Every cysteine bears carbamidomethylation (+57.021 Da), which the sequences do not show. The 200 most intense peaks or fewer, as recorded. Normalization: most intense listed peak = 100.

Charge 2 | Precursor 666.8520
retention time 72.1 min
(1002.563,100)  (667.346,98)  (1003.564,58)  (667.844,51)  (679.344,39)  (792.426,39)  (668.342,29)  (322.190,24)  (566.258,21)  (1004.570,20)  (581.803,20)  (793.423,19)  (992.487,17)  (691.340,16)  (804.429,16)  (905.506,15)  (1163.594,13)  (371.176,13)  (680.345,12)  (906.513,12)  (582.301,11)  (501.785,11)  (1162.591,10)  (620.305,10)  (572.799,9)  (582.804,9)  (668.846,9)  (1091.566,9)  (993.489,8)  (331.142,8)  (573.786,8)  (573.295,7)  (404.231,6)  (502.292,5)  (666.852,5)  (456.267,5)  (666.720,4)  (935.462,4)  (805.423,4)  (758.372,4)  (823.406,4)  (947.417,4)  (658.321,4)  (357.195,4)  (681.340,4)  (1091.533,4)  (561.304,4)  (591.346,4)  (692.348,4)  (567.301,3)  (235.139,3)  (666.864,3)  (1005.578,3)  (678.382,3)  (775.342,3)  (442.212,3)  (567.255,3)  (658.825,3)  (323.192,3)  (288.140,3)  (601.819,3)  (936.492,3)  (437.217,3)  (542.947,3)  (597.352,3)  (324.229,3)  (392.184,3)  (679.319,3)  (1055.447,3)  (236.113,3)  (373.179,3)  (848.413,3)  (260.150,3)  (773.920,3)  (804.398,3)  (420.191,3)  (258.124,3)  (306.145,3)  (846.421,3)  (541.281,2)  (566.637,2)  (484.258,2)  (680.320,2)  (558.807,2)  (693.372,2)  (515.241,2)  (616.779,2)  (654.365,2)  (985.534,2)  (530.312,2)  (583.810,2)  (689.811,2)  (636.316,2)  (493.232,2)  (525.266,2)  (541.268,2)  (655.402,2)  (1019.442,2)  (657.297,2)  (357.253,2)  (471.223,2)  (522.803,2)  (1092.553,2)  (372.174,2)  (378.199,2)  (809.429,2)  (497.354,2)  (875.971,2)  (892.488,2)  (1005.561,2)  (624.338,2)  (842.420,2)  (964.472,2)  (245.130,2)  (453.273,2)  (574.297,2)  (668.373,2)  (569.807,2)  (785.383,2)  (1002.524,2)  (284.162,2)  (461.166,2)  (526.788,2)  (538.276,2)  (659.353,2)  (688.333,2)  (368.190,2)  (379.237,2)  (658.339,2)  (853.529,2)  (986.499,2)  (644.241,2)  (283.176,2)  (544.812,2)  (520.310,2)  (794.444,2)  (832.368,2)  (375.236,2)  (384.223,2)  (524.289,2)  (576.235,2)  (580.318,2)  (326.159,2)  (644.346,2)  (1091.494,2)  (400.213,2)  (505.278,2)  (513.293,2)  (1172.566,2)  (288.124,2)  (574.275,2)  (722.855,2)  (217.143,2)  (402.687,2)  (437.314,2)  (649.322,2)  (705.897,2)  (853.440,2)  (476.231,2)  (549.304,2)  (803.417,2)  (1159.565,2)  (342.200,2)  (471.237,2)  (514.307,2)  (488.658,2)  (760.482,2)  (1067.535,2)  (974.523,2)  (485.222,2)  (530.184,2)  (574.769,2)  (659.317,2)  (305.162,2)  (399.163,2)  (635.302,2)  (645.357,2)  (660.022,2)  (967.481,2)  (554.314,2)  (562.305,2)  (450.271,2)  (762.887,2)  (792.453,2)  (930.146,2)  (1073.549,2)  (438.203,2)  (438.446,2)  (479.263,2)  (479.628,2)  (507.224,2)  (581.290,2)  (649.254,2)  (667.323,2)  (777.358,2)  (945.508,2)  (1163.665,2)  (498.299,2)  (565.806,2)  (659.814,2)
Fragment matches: 322.190 y2 | 437.217 y3 | 566.258 y4 | 679.344 y5 | 792.426 y6 | 905.506 y7 | 1002.563 y8 | 501.785 y8(2+) | 1162.591 y9 | 581.803 y9(2+) | 331.142 b3 | 541.281 b5 | 654.365 b6 | 305.162 y2-NH3 | 420.191 y3-NH3 | 985.534 y8-NH3 | 572.799 y9-H2O(2+) | 658.339 p-NH3(2+) | 666.852 p(2+) | 324.229 PLL internal | 371.176 CPL internal | 437.314 PLLL internal | 484.258 CPLL internal | 323.192 y2+i | 573.295 y9-H2O(2+)+i | 582.301 y9(2+)+i | 582.804 y9(2+)+2i | 680.345 y5+i | 793.423 y6+i | 906.513 y7+i | 1003.564 y8+i | 1004.570 y8+2i | 1005.578 y8+3i | 1163.594 y9+i
Peptide: AVCPLLLEDFR
How sure: secure
PTMs: only the fixed ones
Monoisotopic mass: 1331.6908 Da
Matched intensity: 45%
Bonds covered: 8 of 10
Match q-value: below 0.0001

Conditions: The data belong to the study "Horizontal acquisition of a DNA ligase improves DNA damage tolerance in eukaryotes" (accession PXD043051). Source organism: Adineta vaga. Recorded for this sample: material: whole animal soluble protein extract. Peptides were produced with trypsin as the protease. Acquisition instrument: timsTOF Pro.